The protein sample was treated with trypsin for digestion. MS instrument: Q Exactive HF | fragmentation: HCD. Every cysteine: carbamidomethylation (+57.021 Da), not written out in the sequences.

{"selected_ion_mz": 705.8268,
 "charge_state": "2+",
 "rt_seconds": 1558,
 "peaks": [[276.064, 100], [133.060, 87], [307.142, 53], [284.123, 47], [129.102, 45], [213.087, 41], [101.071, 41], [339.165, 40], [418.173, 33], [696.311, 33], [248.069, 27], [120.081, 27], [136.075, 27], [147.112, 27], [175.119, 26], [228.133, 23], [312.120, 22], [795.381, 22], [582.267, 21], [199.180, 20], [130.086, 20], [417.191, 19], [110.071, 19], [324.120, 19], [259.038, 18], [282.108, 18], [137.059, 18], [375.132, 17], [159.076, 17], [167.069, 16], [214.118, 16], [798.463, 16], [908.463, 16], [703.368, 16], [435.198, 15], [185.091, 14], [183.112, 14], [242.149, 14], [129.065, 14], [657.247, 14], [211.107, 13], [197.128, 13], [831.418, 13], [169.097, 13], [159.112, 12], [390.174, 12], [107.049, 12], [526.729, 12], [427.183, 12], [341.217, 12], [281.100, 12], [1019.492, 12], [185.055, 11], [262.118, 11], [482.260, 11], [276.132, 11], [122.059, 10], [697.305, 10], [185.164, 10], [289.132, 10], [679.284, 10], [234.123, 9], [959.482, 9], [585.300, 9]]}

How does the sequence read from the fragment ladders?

A precursor at m/z 705.8268 with charge 2+ means a neutral mass of 1409.639 Da.

y ladder as read from the C-terminus, with water plus a proton (19.018) as the base:
y1 147.112: +128.094 = K
y2 307.142: +160.030 = C(+57.02)
y3 435.198: +128.056 = Q
y4 582.267: +147.069 = F
y5 696.311: +114.044 = N
y6 795.381: +99.070 = V
y7 908.463: +113.082 = L/I
Delta mass, final y ion to intact peptide (MH+): 502.18 = a stretch that the mass alone does not identify

Reading from the N-terminal end, the b series starts at a proton (1.007):
b2 276.064: +275.057 = possibly C(+57.02) + D (order not shown)
b3 375.132: +99.068 = V

The complement of y 908.463 lies 128.06 from b 375.132: Q

Combined: (275.057 Da)VQLVNFQCK. These steps give only the mass of each gap. Mass does not tell L from I, so L stands for either.

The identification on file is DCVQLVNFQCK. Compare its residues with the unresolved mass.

DC(+57.02) accounts for the 275.057 gap (calc. 275.058).
Whole peptide: calculated 1409.643 Da, measured 1409.639.

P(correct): 0.99
What each peak is: immonium Q (101.071), immonium F (120.081), y1-18 (129.102), y1-17 (130.086), y1 (147.112), a2 (248.069), b2 (276.064), y2-18 (289.132), y2 (307.142), int. VQL (341.217), b3 (375.132), int. NFQ (390.174), y3-18 (417.191), y3-17 (418.173), y3 (435.198), y4 (582.267), y5-17 (679.284), y5 (696.311), y6 (795.381), y7 (908.463), y8-17 (1019.492)